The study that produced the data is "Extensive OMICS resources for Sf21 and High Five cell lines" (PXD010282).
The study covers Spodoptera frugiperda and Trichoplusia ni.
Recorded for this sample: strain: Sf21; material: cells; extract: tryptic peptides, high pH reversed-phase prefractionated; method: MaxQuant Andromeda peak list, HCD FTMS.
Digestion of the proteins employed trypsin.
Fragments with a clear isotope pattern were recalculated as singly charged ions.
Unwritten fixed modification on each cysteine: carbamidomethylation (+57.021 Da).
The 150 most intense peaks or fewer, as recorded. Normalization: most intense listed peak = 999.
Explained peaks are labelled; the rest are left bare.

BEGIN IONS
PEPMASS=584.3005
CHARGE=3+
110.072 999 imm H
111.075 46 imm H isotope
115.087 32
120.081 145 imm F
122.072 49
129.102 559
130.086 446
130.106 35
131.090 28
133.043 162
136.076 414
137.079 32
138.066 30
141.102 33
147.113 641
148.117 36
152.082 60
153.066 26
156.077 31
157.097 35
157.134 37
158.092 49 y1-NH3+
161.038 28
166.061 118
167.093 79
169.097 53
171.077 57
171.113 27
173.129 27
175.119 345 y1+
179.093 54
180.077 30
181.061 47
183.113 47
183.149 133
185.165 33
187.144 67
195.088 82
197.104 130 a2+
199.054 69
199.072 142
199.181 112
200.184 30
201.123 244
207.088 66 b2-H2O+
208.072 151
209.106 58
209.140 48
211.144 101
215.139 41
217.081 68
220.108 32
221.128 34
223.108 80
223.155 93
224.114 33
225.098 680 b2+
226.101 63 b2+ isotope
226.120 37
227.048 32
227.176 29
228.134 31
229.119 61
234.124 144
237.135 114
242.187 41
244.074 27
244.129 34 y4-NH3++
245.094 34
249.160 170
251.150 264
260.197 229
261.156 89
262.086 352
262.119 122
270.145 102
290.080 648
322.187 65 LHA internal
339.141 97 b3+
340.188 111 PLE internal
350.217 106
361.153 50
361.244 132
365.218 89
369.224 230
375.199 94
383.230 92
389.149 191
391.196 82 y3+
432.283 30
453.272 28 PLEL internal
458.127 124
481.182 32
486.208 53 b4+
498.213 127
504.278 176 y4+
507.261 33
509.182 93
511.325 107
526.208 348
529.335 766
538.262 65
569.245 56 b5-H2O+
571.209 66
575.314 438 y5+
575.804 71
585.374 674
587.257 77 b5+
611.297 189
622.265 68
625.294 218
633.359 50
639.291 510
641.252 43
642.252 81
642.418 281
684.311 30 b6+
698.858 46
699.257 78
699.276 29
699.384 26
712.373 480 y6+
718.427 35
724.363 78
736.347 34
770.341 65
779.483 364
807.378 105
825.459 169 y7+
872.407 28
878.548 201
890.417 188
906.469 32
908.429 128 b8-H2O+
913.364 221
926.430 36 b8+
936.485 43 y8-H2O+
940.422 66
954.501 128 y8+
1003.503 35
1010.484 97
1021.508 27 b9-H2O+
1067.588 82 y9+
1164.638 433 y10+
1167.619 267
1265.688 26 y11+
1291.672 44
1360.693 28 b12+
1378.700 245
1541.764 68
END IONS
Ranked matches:
1) SHNFTPLELHAISER, probability 99%
Modified residues: none
Molecular formula: C77H119N23O24
Monoisotopic mass: 1749.8798 Da
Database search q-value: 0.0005
Measured neutral mass: 1749.880 Da
Order not shown by the fragments: S1-H2, S13-E14